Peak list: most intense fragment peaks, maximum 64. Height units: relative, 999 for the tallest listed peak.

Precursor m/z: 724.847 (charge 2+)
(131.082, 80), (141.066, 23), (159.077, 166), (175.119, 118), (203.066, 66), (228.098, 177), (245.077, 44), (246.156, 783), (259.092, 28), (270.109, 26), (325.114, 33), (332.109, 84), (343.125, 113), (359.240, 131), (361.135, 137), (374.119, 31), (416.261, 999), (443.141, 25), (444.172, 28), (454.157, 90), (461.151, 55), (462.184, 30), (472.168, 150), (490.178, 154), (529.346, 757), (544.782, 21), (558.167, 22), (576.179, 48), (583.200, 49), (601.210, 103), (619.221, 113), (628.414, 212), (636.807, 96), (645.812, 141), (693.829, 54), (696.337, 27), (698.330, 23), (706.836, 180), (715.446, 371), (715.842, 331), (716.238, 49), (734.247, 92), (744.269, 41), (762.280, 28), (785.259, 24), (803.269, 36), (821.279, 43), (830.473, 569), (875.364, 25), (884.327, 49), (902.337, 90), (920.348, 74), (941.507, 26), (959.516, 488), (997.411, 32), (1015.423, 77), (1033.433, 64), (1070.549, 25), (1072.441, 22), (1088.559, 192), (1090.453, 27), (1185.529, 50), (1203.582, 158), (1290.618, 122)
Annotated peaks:
a2 131.08
b2-H2O 141.07
b2 159.08
y1 175.12
int(SD) 203.07
b3-H2O 228.10
int(DE) 245.08
y2 246.16
int(EE) 259.09
int(SDE) 332.11
b4-H2O 343.13
y3 359.24
b4 361.14
int(DEE) 374.12
y4 416.26
int(SDEE) 461.15
a5 462.18
b5-H2O 472.17
b5 490.18
y5 529.35
y10++ 544.78
b6-H2O 601.21
b6 619.22
y6 628.41
y12-H2O++ 636.81
y12++ 645.81
y13++ 696.34
y7 715.45
precursor-H2O++ 715.84
b7-H2O 716.24
b7 734.25
b8-H2O 803.27
b8 821.28
y8 830.47
b9-H2O 902.34
b9 920.35
y9-H2O 941.51
y9 959.52
b10-H2O 1015.42
b10 1033.43
y10-H2O 1070.55
b11-H2O 1072.44
y10 1088.56
b11 1090.45
b12-H2O 1185.53
y11 1203.58
y12 1290.62
ID: GTSDEEDSVLGIAR (almost certain)
Modifications: none
Molecular formula: C58H97N17O26
Monoisotopic mass: 1447.6791 Da
Bond coverage: 13 of 13
Measured neutral mass: 1447.679 Da
Residues whose order the peaks leave open: none

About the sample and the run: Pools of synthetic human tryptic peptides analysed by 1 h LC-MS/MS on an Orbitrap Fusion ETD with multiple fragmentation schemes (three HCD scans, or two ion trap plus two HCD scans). Sample details: run type: standard. Dissociation method: HCD. Material: synthetic peptides.